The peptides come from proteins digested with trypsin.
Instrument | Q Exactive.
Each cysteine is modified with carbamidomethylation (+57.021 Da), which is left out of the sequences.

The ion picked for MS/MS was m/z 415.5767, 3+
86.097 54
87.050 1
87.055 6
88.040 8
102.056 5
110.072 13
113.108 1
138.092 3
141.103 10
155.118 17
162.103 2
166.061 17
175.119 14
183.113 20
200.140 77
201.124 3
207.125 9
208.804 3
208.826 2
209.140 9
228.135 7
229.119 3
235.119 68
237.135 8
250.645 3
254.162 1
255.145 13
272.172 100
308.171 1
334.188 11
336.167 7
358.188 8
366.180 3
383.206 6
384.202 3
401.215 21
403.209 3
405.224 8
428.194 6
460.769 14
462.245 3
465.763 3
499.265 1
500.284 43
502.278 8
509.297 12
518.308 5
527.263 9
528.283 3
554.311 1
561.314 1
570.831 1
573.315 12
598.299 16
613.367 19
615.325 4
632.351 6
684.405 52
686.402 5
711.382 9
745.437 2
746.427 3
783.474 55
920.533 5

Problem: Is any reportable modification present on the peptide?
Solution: No, nothing to report.

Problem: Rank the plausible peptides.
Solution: NLPHVAIVEPR, 99%

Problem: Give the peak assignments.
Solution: y_2 272.172, a_2 200.140, int. PH 235.119, y_7 783.474, immonium L/I 86.097, y_6 684.405, y_4 500.284, y_3 401.215, y_5 613.367, y_1 175.119, y_8++ 460.769, y_2-NH3 255.145, immonium H 110.072, y_9++ 509.297, int. PHV 334.188, int. HV-CO 209.140, int. PH-CO 207.125, int. PHVA 405.224, int. HV 237.135, b_2 228.135, a_1 87.055, b_6 632.351, y_3-H2O 383.206, immonium E 102.056, int. PHVAI 518.308, y_8 920.533, b_6-NH3 615.325, int. VE-CO 201.124, b_4 462.245, int. VE 229.119, y_4++ 250.645, b_7 745.437, int. HVA 308.171, b_5 561.314, y_2-H2O 254.162

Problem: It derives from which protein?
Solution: Large ribosomal subunit protein uL4 (rplD, A0A095FSX4, Burkholderia cepacia), residues 168 to 178 (not unique: other genes encoding it, 1).

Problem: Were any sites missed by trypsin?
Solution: There are none.